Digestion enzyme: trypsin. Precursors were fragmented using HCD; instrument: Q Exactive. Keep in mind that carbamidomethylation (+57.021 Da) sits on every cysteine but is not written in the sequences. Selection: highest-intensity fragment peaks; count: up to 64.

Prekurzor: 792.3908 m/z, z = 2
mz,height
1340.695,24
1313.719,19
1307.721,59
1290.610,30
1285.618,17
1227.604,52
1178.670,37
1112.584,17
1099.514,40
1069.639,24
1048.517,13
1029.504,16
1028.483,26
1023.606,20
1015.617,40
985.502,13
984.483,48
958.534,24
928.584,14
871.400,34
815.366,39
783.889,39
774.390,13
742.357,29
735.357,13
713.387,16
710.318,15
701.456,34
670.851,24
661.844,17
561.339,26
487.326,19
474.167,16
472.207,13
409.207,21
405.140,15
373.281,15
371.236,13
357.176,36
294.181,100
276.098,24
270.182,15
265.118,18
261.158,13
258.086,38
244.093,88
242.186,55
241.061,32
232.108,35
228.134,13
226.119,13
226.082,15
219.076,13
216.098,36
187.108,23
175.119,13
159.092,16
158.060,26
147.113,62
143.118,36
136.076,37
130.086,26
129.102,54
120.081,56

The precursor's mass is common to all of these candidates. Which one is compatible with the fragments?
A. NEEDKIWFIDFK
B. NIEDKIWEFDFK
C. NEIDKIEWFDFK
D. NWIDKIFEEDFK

NEIDKIEWFDFK, option C. Totals of matched b and y ions: 8 for A, 13 for B, 16 for C and 5 for D.

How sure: 99%
Annotated peaks:
120.081 → imm(F)
129.102 → y(1)-18
130.086 → y(1)-17
147.113 → y(1)
159.092 → imm(W)
216.098 → a(2)
226.082 → b(2)-18
242.186 → internal-KI
244.093 → b(2)
294.181 → y(2)
357.176 → b(3)
409.207 → y(3)
472.207 → b(4)
661.844 → y(10)-18(2+)
670.851 → y(10)(2+)
713.387 → b(6)
735.357 → y(11)(2+)
742.357 → y(5)
783.889 → p-17(2+)
871.400 → y(6)
984.483 → y(7)
1112.584 → y(8)
1227.604 → y(9)
1290.610 → b(10)
1340.695 → y(10)